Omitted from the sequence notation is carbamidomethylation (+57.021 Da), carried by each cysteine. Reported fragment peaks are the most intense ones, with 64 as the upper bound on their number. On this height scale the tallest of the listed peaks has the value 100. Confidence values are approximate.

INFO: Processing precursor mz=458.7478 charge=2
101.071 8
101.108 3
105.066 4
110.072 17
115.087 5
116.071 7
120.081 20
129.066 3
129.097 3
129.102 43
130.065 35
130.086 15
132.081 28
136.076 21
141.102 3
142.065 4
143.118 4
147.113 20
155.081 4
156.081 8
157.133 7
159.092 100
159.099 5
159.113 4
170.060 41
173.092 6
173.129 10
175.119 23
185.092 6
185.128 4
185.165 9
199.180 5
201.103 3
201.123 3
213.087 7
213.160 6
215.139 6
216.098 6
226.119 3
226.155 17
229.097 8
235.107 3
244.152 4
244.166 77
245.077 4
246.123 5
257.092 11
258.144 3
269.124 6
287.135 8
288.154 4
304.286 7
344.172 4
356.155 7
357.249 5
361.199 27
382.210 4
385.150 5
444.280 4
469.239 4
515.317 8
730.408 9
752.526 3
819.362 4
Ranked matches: {"WSQASLPK": "99%"}
Modified residues: none | Error: -0.4 ppm | Explained intensity: 44% | Precursor neutral mass: 915.481 Da
Ions assigned:
101.071 8 [imm. Q]
101.108 3 [imm. K]
105.066 4 [none]
110.072 17 [none]
115.087 5 [none]
116.071 7 [none]
120.081 20 [none]
129.066 3 [none]
129.097 3 [none]
129.102 43 [y1-H2O]
130.065 35 [none]
130.086 15 [y1-NH3]
132.081 28 [none]
136.076 21 [none]
141.102 3 [none]
142.065 4 [none]
143.118 4 [none]
147.113 20 [y1]
155.081 4 [none]
156.081 8 [none]
157.133 7 [none]
159.092 100 [imm. W]
159.099 5 [none]
159.113 4 [none]
170.060 41 [none]
173.092 6 [none]
173.129 10 [none]
175.119 23 [none]
185.092 6 [none]
185.128 4 [none]
185.165 9 [none]
199.180 5 [none]
201.103 3 [none]
201.123 3 [none]
213.087 7 [none]
213.160 6 [none]
215.139 6 [none]
216.098 6 [none]
226.119 3 [none]
226.155 17 [y2-H2O]
229.097 8 [none]
235.107 3 [none]
244.152 4 [none]
244.166 77 [y2]
245.077 4 [none]
246.123 5 [a2]
257.092 11 [none]
258.144 3 [none]
269.124 6 [SQA-H2O internal]
287.135 8 [SQA internal]
288.154 4 [none]
304.286 7 [none]
344.172 4 [none]
356.155 7 [none]
357.249 5 [y3]
361.199 27 [none]
382.210 4 [none]
385.150 5 [b3-NH3]
444.280 4 [y4]
469.239 4 [none]
515.317 8 [y5]
730.408 9 [y7]
752.526 3 [none]
819.362 4 [none]

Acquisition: The biological source of the sample is Macrostomum lignano. The sample: strain: DV1. The enzyme used for digestion was trypsin. Instrument = Q Exactive; fragmentation = HCD.